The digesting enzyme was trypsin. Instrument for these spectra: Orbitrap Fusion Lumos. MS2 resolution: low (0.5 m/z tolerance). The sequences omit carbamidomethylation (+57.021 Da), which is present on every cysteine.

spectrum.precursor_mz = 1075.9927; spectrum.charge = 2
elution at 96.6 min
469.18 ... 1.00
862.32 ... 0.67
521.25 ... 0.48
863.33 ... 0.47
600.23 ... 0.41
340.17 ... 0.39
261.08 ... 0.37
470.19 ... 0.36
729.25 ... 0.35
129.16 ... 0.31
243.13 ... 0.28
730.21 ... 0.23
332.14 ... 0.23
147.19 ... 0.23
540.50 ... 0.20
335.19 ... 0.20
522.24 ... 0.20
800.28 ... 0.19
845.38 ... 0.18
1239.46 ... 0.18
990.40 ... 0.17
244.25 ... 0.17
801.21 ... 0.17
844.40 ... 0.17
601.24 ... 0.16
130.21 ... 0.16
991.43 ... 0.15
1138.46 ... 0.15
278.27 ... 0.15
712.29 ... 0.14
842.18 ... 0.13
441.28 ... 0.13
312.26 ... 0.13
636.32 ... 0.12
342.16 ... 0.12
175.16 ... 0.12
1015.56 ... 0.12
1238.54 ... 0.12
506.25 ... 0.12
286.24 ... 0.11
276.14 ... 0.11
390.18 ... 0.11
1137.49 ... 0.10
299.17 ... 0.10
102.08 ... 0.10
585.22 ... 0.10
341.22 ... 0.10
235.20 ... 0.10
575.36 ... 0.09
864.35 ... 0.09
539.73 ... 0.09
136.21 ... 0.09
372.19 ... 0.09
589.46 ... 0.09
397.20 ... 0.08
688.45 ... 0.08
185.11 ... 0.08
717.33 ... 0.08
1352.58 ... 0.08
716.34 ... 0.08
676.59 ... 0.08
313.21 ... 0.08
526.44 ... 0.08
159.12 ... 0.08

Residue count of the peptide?
Its length is 18 residues.

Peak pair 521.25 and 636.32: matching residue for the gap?
They sit 115.07 apart, and that matches aspartate (D) (residue mass 115.03).

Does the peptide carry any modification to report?
Yes, modified as follows: cyclisation to pyroglutamate on the N-terminus.

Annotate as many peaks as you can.
y_1+ 147.19
y_2+ 278.27
y_3+ 335.19
y_4+ 521.25
y_5+ 636.32
y_7+ 862.32
y_8+ 990.40
y_9+ 1137.49
y_10+ 1238.54
y_11++ 676.59
y_14++ 842.18
b_3+ 340.17
b_4+ 469.18
b_5+ 600.23
b_6+ 729.25
b_7+ 800.28
y_1-H2O+ 129.16
y_2-NH3+ 261.08
y_7-H2O+ 844.40
y_7-NH3+ 845.38
b_6-NH3+ 712.29
a_3+ 312.26
a_4+ 441.28
immonium W 159.12
b_4+ isotope 470.19
y_4+ isotope 522.24
b_5+ isotope 601.24
y_7+ isotope 863.33

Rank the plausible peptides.
(pyro)-QDLEMEALTFKPEDWGMK (confidence 99%)

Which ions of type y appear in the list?
y1, y2, y3, y4, y5, y7, y8, y9, y10, y11 and y14.

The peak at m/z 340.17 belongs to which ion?
What appears at m/z 340.17 is b_3+, namely the first 3 residues (QDL), charge 1+.

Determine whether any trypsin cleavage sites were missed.
Missed cleavages: none.